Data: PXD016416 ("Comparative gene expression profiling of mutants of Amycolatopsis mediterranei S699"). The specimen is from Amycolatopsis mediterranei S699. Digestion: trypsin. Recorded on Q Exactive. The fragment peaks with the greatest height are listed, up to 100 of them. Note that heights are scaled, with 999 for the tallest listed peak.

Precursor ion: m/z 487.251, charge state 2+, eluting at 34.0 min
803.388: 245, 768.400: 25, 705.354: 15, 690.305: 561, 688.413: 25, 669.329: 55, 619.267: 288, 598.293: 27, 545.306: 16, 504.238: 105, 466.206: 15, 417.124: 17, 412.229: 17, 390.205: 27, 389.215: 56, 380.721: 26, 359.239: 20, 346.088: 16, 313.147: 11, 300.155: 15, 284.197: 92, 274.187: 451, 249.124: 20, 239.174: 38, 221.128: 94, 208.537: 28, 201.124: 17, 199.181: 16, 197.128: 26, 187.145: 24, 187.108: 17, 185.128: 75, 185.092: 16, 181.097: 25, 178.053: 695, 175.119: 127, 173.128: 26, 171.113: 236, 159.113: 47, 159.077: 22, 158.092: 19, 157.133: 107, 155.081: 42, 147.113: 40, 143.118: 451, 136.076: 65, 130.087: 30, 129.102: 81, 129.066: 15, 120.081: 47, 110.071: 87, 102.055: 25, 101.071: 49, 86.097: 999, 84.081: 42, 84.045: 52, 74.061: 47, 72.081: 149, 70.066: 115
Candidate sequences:
  GLLADDDVR	confident, 99%
PTMs: none; Matched intensity: 65%; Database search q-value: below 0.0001; Protein match: Biotin-dependent 3-methylcrotonyl-coenzyme A carboxylase alpha1 subunit (RAM_40715, A0A9R0P5G7); Location: 426-434; Order taken from the database: G1-L2
Explained peaks: 72.08: Imm-V | 86.10: Imm-L/I | 143.12: a2 | 157.13: internal-LA-CO | 158.09: y1-NH3 | 171.11: b2 | 175.12: y1 | 185.13: internal-LA | 274.19: y2 | 284.20: b3 | 300.16: internal-LAD | 346.09: internal-DDD | 389.22: y3 | 417.12: internal-ADDD | 504.24: y4 | 619.27: y5 | 690.31: y6 | 803.39: y7
Probably mixed in: TFTTQLVAGEHAGK, charge 3, m/z 487.26; its peaks: 147.11: y1 | 249.12: b2 | 412.23: y4 | 598.29: y6 | 669.33: y7 | 768.40: y8